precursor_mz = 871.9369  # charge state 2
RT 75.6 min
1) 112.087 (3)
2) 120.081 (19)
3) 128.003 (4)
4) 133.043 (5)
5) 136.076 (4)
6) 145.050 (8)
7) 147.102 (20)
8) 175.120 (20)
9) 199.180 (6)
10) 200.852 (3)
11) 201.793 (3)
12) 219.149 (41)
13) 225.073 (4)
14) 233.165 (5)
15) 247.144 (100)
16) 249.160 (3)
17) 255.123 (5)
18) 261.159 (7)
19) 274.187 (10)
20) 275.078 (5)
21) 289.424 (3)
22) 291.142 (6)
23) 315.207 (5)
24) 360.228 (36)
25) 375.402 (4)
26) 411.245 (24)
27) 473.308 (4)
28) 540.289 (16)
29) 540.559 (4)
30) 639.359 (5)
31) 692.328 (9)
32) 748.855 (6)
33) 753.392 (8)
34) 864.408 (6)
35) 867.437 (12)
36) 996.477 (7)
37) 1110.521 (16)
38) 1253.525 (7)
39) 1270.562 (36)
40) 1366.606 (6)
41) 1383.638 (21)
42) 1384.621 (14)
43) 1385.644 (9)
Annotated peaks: 175.120 is y(1) +R | 274.187 is y(2) +V | 411.245 is y(3) +H | 540.289 is y(4) +E | 639.359 is y(5) +V | 753.392 is y(6) +N | 867.437 is y(7) +N | 996.477 is y(8) +E | 1110.521 is y(9) +N | 1270.562 is y(10) +C(+57.02) | 1383.638 is y(11) +L | 692.328 is y(11)++ | 748.855 is y(12)++ +I | 247.144 is b(2) +VF | 360.228 is b(3) +I | 473.308 is b(4) +L | 1253.525 is y(10)-NH3 | 1366.606 is y(11)-NH3 | 219.149 is a(2) | 233.165 is internal FI-CO | 261.159 is internal FI | 275.078 is internal C(+57.02)N | 112.087 is imm R-NH3 | 120.081 is imm F | 133.043 is imm C(cam)
Best candidate: VFILC(+57.02)NENNVEHVR - 99%
Mods: carbamidomethylation on C5; Precursor error: +1.3 ppm; Bonds covered: 12 of 13; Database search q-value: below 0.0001; From protein: Uncharacterized protein (CHLRE_12g485000v5, A8JHR6); Position in protein: 70-83; Protein's organism: Chlamydomonas reinhardtii; Order not shown by the fragments: V1-F2

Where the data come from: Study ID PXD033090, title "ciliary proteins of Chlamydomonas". Organism of origin: Chlamydomonas reinhardtii. Sample details: strain: 21gr (CC-1690, mt+); genotype: wild type; material: cilia. The digest was prepared with trypsin. The spectra come from Q Exactive HF, and fragmentation was by HCD.